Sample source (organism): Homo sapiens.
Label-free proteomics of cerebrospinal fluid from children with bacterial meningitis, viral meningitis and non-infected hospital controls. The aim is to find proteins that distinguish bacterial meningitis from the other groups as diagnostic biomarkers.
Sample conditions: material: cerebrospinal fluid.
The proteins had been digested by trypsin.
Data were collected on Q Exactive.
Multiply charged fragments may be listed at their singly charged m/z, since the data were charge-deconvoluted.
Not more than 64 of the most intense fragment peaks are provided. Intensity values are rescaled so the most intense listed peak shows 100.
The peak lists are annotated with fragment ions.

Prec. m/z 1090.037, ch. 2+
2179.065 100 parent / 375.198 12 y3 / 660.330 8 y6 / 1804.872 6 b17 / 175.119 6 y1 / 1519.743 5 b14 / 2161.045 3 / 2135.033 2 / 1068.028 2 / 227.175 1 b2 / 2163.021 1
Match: ILLQGTPVAQMTEDAVDAER + a sodium ion in place of a proton (+21.982 Da) (site open) (40%)
Observed mass: 2178.059 Da